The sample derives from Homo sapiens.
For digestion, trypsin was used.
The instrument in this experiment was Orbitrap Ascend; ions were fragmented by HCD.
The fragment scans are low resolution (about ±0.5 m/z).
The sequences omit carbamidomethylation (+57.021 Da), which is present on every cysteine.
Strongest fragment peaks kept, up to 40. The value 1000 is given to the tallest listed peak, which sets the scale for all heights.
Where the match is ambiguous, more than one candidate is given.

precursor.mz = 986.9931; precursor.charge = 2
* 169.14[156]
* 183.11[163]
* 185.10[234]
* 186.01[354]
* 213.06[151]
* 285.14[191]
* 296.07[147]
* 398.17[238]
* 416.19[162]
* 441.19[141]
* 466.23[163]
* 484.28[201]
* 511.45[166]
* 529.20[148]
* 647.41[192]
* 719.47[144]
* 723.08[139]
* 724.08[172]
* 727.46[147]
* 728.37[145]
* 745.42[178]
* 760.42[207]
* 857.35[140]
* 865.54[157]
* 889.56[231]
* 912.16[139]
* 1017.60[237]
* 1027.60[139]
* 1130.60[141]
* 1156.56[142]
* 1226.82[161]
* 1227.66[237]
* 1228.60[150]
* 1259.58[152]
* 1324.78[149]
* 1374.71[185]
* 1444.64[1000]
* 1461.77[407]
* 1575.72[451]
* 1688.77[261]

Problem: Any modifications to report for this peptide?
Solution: Yes, it carries a heavy SILAC label on R17.

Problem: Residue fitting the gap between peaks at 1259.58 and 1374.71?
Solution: It works out to 115.13, which fits aspartate (D) (residue mass 115.03).

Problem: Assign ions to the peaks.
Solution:
m/z 185.10: y1
m/z 484.28: y4
m/z 647.41: y5
m/z 760.42: y6
m/z 889.56: y7
m/z 1017.60: y8
m/z 1130.60: y9
m/z 1259.58: y10
m/z 1374.71: y11
m/z 1461.77: y12
m/z 1575.72: y13
m/z 1688.77: y14
m/z 186.01: b2
m/z 285.14: b3
m/z 398.17: b4
m/z 466.23: y4-H2O
m/z 1444.64: y12-NH3
m/z 169.14: b2-NH3

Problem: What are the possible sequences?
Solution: GQVLNSDELQELYEGLR[Label:13C(6)15N(4)] (almost certain)